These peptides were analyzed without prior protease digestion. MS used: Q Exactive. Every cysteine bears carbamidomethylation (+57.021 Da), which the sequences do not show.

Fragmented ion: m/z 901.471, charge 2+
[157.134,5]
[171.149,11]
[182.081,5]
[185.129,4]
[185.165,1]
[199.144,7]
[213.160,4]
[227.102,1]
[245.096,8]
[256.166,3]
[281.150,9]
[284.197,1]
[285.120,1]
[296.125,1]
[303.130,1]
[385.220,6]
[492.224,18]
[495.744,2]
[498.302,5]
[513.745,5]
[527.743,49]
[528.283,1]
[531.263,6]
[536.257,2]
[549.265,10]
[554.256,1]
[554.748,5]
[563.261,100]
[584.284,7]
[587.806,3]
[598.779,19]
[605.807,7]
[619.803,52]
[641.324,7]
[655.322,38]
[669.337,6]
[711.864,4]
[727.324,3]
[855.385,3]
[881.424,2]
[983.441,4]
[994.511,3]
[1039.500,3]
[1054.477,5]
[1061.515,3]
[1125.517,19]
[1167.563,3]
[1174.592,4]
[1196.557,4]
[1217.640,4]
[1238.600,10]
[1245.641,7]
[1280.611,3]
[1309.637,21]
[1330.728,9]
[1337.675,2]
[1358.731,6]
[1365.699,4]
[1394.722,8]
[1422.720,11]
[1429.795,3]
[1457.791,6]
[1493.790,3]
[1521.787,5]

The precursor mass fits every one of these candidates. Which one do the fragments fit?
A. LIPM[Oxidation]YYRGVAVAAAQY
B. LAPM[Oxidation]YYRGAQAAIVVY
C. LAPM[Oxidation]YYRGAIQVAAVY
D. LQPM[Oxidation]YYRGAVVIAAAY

Option B: LAPM[Oxidation]YYRGAQAAIVVY. b and y ions with a match: 1 for A, 13 for B, 5 for C and 1 for D.

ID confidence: firm, 99%
Labelled peaks:
a2	157.134
y1	182.081
b2	185.129
int. AAI	256.166
y2	281.150
int. AIV	284.197
b5-CH4SO	528.283
b10 2+	584.284
b11 2+	619.803
b12 2+	655.322
b13 2+	711.864
int. PM[Oxidation]YYR	727.324
b9	1039.500
b10	1167.563
b11	1238.600
b12-CH4SO	1245.641
b12	1309.637
b13-CH4SO	1358.731
a13	1394.722
b13	1422.720
b14-CH4SO	1457.791
a14	1493.790
b14	1521.787